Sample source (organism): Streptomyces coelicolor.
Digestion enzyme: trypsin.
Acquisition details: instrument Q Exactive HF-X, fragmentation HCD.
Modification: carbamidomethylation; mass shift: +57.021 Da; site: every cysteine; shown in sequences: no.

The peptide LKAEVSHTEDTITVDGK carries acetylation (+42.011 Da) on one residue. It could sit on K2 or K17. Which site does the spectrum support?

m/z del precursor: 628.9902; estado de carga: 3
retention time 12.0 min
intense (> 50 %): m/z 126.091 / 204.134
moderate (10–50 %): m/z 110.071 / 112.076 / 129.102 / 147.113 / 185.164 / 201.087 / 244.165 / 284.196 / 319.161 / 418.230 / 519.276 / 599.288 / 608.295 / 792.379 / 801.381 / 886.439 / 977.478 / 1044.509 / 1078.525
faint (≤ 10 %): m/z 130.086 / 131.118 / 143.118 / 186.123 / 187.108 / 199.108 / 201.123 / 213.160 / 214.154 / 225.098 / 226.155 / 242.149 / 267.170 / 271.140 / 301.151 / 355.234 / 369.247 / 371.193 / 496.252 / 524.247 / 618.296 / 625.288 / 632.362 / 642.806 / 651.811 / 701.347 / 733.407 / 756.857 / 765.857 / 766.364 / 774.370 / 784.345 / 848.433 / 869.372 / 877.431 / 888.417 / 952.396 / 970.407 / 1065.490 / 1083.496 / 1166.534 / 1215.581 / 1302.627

Site assignment: K2 (LK(ac)AEVSHTEDTITVDGK). The evidence from y2 at 204.134, b2 at 284.196 and y15++ at 801.381 fits K2 and not K17.

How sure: 99%
Interpreted peaks:
- 110.071: H immonium
- 126.091: K(ac)-NH3 immonium
- 129.102: y1-H2O
- 130.086: y1-NH3
- 143.118: K(ac) immonium
- 147.113: y1
- 186.123: y2-H2O
- 187.108: y2-NH3
- 201.087: int. AE
- 201.123: int. TV
- 204.134: y2
- 214.154: int. K(ac)A-CO
- 225.098: int. SH
- 242.149: int. K(ac)A
- 267.170: b2-NH3
- 284.196: b2
- 301.151: y3-H2O
- 319.161: y3
- 355.234: b3
- 371.193: int. K(ac)AE
- 418.230: y4
- 519.276: y5
- 599.288: y11-H2O++
- 608.295: y11++
- 618.296: b11-H2O++
- 632.362: y6
- 642.806: y12-H2O++
- 651.811: y12++
- 701.347: y13++
- 733.407: y7
- 756.857: y14-H2O++
- 792.379: y15-H2O++
- 801.381: y15++
- 848.433: y8
- 877.431: y16-H2O++
- 886.439: y16++
- 977.478: y9
- 1078.525: y10
- 1215.581: y11
- 1302.627: y12